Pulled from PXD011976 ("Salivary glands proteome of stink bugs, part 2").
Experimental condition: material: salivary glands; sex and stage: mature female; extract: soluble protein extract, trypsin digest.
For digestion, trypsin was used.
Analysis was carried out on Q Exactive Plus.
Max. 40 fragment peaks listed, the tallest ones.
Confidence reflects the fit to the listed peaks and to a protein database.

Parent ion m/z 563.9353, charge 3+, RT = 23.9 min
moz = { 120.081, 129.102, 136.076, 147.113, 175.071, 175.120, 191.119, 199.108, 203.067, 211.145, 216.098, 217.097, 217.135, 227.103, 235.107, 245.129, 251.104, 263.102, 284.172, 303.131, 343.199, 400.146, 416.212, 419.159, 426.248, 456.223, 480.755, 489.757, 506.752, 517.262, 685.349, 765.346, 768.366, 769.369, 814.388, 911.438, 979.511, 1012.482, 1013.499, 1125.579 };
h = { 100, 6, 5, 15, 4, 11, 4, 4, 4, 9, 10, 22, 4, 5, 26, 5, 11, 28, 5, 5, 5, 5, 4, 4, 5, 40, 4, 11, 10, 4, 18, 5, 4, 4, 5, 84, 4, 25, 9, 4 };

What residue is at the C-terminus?
That is lysine (K).

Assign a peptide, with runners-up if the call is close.
FDSSQITPEMQAAHK
Conf.: near certain, 99%
Could also be: none in contention

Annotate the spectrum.
  120.081 Imm-F
  911.438 y8
  456.223 y8^2
  263.102 b2
  235.107 a2
  1012.482 y9
  685.349 y6
  147.113 y1
  506.752 y9^2
  216.098 internal SQ
  129.102 y1-18
  814.388 y7
  227.103 internal PE
  303.131 internal SSQ
  284.172 y2
  343.199 internal QIT
  426.248 y4
  1125.579 y10
  175.071 internal SS
  199.108 internal TP
  419.159 b4-18
  416.212 internal SSQI
  203.067 internal DS

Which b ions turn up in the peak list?
b2.